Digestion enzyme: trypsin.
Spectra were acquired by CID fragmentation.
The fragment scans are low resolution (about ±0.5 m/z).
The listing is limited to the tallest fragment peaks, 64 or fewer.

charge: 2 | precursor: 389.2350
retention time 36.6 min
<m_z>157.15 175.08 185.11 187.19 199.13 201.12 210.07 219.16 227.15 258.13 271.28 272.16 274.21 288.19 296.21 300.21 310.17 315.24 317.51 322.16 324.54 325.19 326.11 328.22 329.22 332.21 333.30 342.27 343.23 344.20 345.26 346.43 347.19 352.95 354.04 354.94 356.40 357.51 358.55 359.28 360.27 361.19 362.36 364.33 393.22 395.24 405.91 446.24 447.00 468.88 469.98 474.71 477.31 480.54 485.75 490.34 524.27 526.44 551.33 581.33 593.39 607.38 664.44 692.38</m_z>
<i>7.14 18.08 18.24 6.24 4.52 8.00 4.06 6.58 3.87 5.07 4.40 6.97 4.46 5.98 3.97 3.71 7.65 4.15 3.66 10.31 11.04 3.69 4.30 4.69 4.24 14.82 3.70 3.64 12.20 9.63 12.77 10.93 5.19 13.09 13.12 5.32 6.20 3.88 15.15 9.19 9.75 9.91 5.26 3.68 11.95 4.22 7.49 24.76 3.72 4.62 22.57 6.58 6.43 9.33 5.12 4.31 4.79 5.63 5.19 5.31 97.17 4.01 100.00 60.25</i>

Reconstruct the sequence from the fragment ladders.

A precursor at m/z 389.2350 with charge 2+ means a neutral mass of 776.455 Da.

In the y series, reading runs from the C-terminus and begins at water plus a proton (19.018):
y1 175.08: +156.06 = R
y2 288.19: +113.11 = L/I
y 593.39: +305.20 = a gap (residues unknown)
Mass difference, last y ion to MH+: 184.07 = a gap, perhaps A + L/I, or P + S

b ladder, starting at 1.007 for a proton, read from the N-terminus:
b2 185.11: +184.10 = a gap, perhaps A + L/I, or P + S
b3 272.16: +87.05 = S
b4 343.23: +71.07 = A
b5 490.34: +147.11 = F
Gap from the last b ion to MH+ - H2O: 269.11 = a gap, perhaps L/I + R

Result: {184.10}SAFLR, incomplete where a mass is shown. L is written for L/I.

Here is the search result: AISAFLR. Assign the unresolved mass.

184.10 Da is AI, whose residues add up to 184.121.
The whole peptide comes to 776.454 Da, against 776.455 measured.

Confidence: high, 95%
Annotated peaks:
175.08  y1
288.19  y2
593.39  y5
354.04  y6^2+
185.11  b2
272.16  b3
343.23  b4
490.34  b5
325.19  b4-H2O